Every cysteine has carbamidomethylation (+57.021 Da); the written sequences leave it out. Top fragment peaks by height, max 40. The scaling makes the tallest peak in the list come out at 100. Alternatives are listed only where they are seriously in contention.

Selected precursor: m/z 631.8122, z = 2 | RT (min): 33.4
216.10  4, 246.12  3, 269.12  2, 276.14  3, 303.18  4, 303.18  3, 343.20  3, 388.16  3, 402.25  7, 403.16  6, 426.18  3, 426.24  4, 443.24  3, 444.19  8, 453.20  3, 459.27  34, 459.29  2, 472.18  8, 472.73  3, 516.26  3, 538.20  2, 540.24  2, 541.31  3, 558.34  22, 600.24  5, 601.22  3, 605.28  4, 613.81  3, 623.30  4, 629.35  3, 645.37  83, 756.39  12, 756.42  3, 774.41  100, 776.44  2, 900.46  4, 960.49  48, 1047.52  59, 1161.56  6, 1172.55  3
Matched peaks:
- 303.18: y2
- 402.25: y3
- 459.27: y4
- 558.34: y5
- 645.37: y6
- 774.41: y7
- 960.49: y8
- 1047.52: y9
- 1161.56: y10
- 216.10: b2
- 541.31: y5-NH3
- 756.39: y7-H2O
- 472.18: b4-NH3
- 600.24: b5-H2O
- 623.30: parent-NH3++
- 343.20: internal SVGV
- 388.16: internal NSW
- 403.16: internal SWE
Candidate: TNSWESVGVQR (0.99)
Mods: none
Chemical formula: C53H83N17O19
Theoretical neutral mass: 1261.6051 Da
Mass error: +3.7 ppm
Explained intensity: 85%
Backbone bonds with an ion: 9 of 10
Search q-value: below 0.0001
Protein: Complement component c3b, tandem duplicate 2 (LOC116065646, A0A8C9XMR8)
Position in protein: 1146-1156
Observed mass: 1261.610 Da

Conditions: Digested with trypsin. The mass spectrometer used for acquisition was timsTOF Pro.